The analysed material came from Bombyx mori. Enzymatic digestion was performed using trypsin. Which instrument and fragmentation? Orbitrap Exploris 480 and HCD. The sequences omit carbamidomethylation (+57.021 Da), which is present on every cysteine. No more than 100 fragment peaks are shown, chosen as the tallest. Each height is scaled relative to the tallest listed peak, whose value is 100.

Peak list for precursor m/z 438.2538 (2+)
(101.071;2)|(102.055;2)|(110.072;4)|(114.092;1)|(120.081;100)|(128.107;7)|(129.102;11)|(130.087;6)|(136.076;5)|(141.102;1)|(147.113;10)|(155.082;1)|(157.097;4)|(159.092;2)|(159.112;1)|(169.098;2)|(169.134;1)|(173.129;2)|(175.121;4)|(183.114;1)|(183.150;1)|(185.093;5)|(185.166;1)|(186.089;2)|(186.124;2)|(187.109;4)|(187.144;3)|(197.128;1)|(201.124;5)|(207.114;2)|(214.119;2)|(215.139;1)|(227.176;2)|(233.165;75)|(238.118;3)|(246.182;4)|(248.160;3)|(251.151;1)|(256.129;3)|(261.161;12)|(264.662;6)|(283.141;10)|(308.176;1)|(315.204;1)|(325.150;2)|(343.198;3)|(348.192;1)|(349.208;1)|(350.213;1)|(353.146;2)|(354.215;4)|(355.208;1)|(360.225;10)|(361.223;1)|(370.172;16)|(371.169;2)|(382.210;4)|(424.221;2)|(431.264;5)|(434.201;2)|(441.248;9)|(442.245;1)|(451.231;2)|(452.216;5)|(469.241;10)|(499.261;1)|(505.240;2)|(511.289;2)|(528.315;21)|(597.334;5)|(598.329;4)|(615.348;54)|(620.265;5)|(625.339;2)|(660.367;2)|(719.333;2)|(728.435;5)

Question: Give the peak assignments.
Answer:
147.113,y1
246.182,y2
360.225,y3
431.264,y4
528.315,y5
264.662,y5(2+)
615.348,y6
308.176,y6(2+)
728.435,y7
261.161,b2
348.192,b3
129.102,y1-H2O
130.087,y1-NH3
343.198,y3-NH3
511.289,y5-NH3
597.334,y6-H2O
233.165,a2
141.102,PA-CO internal
157.097,SP-CO internal
169.098,PA internal
173.129,IS-CO internal
183.114,IS-H2O internal
185.093,SP internal
186.089,AN internal
186.124,NV-CO internal
201.124,IS internal
214.119,NV internal
238.118,SPA-H2O internal
256.129,SPA internal
283.141,PAN internal
370.172,SPAN internal
382.210,PANV internal
120.081,imm F

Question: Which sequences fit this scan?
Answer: FISPANVK (99%)

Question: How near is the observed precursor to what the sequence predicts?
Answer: Theoretical m/z 438.2529; mass error +2.0 ppm.